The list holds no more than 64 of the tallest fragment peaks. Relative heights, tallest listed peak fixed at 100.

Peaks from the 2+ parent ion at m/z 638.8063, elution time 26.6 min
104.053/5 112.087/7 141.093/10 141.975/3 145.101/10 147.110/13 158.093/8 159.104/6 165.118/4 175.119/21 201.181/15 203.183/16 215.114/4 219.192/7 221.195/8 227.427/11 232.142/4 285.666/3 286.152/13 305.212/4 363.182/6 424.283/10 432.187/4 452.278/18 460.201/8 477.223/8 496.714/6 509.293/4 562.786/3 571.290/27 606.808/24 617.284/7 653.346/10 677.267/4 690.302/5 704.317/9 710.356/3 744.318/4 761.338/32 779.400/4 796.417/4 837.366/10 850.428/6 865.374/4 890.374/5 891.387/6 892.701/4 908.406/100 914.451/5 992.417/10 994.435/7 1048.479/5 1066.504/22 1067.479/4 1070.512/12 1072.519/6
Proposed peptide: [iTRAQ8plex]-FGSGM[Oxidation]NMGR
ID confidence: 0.99
Modifications: an iTRAQ 8-plex tag on the N-terminus and oxidation on M5
Theoretical neutral mass: 1275.6007 Da
Error: -2.1 ppm
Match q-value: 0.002
Measured neutral mass: 1275.598 Da
Peak assignments: 761.338 = y8-64; 606.808 = precursor-64^2; 175.119 = y1; 452.278 = b1; 424.283 = a1; 653.346 = b4; 704.317 = y7-64; 477.223 = y4; 158.093 = y1-17; 460.201 = y4-17; 617.284 = y6-64; 112.087 = immonium R-17; 363.182 = y3; 104.053 = immonium M; 914.451 = b6; 509.293 = b2; 305.212 = whole tag; 232.142 = y2; 215.114 = y2-17

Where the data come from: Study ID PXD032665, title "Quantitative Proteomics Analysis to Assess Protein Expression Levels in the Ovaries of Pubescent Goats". Species sampled: Capra hircus. Sample details: strain: Anhui white goat; material: ovary; itraq mix: prepubertal and pubertal ovaries. The digest was prepared with trypsin. These spectra were measured on Q Exactive HF.